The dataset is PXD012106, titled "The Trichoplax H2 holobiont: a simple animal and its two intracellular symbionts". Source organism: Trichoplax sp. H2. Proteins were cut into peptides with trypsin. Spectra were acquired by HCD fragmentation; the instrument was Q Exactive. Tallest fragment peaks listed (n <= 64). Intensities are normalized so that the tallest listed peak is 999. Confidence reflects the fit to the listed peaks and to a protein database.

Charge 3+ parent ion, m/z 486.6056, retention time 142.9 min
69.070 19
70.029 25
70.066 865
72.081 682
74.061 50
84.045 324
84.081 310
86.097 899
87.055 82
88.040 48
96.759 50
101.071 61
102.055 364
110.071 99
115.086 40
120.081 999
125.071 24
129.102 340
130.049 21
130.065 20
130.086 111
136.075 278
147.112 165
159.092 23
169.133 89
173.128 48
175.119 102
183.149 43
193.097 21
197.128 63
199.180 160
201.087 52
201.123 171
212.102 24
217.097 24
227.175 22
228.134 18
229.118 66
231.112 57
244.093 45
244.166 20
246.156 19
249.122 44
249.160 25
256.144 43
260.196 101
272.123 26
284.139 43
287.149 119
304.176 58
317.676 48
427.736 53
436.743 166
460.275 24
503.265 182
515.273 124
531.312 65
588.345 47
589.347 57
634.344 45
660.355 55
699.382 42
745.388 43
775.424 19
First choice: KTC(cam)LPVVEAAEIK
ID confidence: confident, 99%
Chemical formula: C64H112N16O20S; Precursor mass error: -0.7 ppm; Matched intensity: 55%; Bond coverage: 7 of 12; From protein: Lipid-binding serum glycoprotein N-terminal domain-containing protein (TRIADDRAFT_53032, B3RN43); Position in protein: 149-161; Order not shown by the fragments: K1-L4, P5-V6, A10-E11
Assigned peaks:
70.07,imm P
72.08,imm V
74.06,y1++
84.05,imm E-H2O
84.08,imm K-NH3
86.10,imm L/I
102.06,imm E
129.10,y1-H2O+
130.09,y1-NH3+
147.11,y1+
260.20,y2+
272.12,int EAA
460.28,y4+
503.27,b4+
531.31,y5+
660.36,y6+
699.38,b6+